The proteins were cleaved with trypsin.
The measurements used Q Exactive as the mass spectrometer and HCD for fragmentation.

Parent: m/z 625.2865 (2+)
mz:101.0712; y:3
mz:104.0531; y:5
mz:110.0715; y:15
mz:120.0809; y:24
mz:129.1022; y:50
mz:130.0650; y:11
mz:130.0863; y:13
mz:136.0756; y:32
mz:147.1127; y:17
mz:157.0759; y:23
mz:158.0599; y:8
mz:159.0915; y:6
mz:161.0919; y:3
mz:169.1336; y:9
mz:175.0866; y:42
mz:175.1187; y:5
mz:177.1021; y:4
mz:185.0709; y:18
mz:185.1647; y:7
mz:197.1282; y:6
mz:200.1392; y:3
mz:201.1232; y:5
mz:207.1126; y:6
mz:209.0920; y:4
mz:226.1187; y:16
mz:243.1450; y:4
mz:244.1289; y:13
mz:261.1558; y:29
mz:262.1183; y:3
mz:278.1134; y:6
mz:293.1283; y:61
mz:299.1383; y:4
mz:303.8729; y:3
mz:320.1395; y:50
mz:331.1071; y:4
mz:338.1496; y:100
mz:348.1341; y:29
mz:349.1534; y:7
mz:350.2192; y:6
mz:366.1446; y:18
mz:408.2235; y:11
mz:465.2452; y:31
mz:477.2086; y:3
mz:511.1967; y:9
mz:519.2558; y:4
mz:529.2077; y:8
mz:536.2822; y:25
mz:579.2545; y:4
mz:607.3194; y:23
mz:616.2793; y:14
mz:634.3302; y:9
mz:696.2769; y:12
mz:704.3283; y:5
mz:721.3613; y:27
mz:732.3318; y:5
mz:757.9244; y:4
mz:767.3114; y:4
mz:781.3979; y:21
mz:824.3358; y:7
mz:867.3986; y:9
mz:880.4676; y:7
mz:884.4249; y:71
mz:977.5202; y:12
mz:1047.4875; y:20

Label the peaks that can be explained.
imm(F) at 120.0809 | y1-H2O at 129.1022 | y1-NH3 at 130.0863 | imm(Y) at 136.0756 | y1 at 147.1127 | imm(W) at 159.0915 | a1 at 175.0866 | y2-H2O at 243.1450 | y2-NH3 at 244.1289 | y2 at 261.1558 | int(FN) at 262.1183 | int(YN) at 278.1134 | a2 at 338.1496 | b2-H2O at 348.1341 | int(YNA) at 349.1534 | b2 at 366.1446 | y3 at 408.2235 | y4 at 465.2452 | b3-H2O at 511.1967 | y5-NH3 at 519.2558 | b3 at 529.2077 | y5 at 536.2822 | y6 at 607.3194 | p-H2O++ at 616.2793 | b5-H2O at 696.2769 | y7 at 721.3613 | b6-H2O at 767.3114 | b7-H2O at 824.3358 | y8-NH3 at 867.3986 | y8 at 884.4249 | y9 at 1047.4875

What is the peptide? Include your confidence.
W(+15.99)YYNAAGFNK (probable, 90%)

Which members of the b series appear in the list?
b2 and b3.

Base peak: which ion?
m/z 338.1496 is labelled a2, which refers to the first 2 residues (WY), charge 1+, minus CO.

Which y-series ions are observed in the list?
y1, y2, y3, y4, y5, y6, y7, y8 and y9.